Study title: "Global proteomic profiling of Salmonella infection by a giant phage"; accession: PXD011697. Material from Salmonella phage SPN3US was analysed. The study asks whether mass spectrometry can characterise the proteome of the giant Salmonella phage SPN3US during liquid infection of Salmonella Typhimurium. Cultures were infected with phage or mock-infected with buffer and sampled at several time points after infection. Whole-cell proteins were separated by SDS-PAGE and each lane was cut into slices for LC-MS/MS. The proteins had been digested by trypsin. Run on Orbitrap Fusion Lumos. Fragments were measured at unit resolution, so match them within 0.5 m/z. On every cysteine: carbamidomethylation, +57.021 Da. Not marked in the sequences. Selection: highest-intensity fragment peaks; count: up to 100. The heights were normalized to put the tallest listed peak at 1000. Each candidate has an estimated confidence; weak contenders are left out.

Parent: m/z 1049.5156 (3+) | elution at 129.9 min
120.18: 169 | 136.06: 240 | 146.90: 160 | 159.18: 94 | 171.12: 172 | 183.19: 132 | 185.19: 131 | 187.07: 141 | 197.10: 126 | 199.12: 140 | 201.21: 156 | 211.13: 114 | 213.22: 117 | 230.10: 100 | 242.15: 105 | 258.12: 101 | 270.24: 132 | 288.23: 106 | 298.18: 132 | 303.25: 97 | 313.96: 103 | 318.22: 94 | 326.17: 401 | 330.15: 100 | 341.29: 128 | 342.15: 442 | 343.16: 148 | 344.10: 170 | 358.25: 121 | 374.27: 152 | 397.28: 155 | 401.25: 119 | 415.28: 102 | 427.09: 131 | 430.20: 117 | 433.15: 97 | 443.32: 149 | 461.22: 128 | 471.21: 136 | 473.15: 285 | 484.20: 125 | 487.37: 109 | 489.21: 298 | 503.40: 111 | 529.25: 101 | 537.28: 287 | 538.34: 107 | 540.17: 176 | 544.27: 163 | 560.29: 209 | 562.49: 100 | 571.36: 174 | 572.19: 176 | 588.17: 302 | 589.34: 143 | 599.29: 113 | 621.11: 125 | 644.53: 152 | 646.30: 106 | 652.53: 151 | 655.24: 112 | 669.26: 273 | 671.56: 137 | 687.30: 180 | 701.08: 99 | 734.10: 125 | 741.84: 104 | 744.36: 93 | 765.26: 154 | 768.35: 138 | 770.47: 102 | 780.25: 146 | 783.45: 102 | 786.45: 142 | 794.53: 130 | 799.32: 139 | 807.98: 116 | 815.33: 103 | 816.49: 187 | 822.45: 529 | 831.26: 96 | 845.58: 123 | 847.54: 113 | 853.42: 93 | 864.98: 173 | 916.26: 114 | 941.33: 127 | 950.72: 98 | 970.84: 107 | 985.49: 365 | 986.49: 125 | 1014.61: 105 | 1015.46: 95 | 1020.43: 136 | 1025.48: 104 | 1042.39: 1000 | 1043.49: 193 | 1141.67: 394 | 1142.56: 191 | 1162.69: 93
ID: EVDVPVEFVGFSIPDEFVVGYGIDYAQR
Est. probability: 99%
Also possible: -
Chemical formula: C147H212N32O45
Monoisotopic mass: 3145.5284 Da
Precursor mass error: -1.1 ppm
Intensity explained: 35%
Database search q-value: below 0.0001
Precursor neutral mass: 3145.525 Da
Ions assigned: imm. F 120.18, imm. Y 136.06, a_2 201.21, b_2-H2O 211.13, y_2 303.25, b_3-H2O 326.17, b_3 344.10, y_3 374.27, b_4 443.32, y_4 537.28, y_4 isotope 538.34, b_5 540.17, y_6 765.26, b_7 768.35, y_7 822.45, y_15++ 864.98, y_8 985.49, y_8 isotope 986.49, b_9 1014.61, y_9 1042.39, y_9 isotope 1043.49, y_10 1141.67, y_10 isotope 1142.56